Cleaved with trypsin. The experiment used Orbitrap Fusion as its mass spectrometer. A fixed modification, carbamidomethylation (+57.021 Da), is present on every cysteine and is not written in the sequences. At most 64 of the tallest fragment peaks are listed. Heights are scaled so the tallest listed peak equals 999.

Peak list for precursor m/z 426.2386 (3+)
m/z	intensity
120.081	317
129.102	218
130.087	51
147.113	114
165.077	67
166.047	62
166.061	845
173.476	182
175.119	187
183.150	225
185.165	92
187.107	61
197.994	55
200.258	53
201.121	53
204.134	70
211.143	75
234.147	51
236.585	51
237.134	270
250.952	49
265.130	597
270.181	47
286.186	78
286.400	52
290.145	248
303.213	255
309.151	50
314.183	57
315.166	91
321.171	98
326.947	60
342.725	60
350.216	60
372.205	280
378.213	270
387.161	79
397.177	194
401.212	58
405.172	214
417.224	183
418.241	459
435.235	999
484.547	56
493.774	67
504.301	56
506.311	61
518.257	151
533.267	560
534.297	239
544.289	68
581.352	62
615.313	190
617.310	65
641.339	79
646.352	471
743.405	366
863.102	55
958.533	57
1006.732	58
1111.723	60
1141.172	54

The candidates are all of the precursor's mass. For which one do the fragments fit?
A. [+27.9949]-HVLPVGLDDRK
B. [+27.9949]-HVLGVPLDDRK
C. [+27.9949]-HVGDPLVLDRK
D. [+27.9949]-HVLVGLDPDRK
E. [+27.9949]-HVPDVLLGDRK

The answer is B, [+27.9949]-HVLGVPLDDRK.

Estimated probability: 90%
Marked peaks: 129.102 y_1-H2O | 130.087 y_1-NH3 | 147.113 y_1 | 166.061 b_1 | 183.150 int PL-CO | 211.143 int PL | 237.134 a_2 | 265.130 b_2 | 270.181 int VLG | 286.186 y_2-NH3 | 303.213 y_2 | 315.166 y_5-NH3^2+ | 350.216 a_3 | 372.205 y_6^2+ | 378.213 b_3 | 387.161 int DDR | 401.212 y_3-NH3 | 417.224 b_4-H2O | 418.241 y_3 | 435.235 b_4 | 533.267 y_4 | 646.352 y_5 | 743.405 y_6